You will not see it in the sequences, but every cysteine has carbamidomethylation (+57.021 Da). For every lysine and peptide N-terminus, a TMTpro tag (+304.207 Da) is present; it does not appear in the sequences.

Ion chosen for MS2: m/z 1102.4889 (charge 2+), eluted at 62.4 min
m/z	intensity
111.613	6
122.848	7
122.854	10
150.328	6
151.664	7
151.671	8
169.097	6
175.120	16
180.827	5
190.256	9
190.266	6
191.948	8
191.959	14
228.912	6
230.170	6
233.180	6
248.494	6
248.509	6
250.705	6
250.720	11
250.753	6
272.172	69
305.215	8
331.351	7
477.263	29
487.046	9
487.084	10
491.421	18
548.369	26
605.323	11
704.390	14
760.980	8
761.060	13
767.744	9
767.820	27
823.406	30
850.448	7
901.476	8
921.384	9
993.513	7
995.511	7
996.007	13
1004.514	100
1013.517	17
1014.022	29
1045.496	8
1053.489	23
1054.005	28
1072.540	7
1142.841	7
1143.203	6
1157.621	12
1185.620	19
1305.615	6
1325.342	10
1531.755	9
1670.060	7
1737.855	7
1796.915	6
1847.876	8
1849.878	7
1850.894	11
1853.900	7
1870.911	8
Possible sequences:
  GDQVS[Phospho]QNGLPAEQGS[Phospho]PR	99%
Modified residues: phosphorylation on S5 and phosphorylation on S15
Chemical formula: C78[13C]7H141N25[15N]2O37P2
Backbone bonds with an ion: 6 of 16
Protein: Spectrin beta chain, non-erythrocytic 1 (Sptbn1, Q62261)
Protein's organism: Mus musculus
Measured neutral mass: 2202.963 Da
Residues whose order the peaks leave open: G1-D2, S5-L9, P10-S15
Assigned peaks:
175.120: y1+
272.172: y2+
305.215: tag ion
477.263: b2+
605.323: b3+
704.390: b4+
823.406: y8-H3PO4+
901.476: b6-H3PO4+
921.384: y8+
993.513: y10-H3PO4+
1072.540: b8-H3PO4+
1185.620: b9-H3PO4+

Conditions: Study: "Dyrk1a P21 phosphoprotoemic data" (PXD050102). Derived from Mus musculus. The sample: material: whole brain; time: postnatal day 21; extract: phosphopeptide immunoaffinity enrichment. Enzymatic digestion was performed using trypsin. Instrument: Orbitrap Fusion; fragmentation: HCD.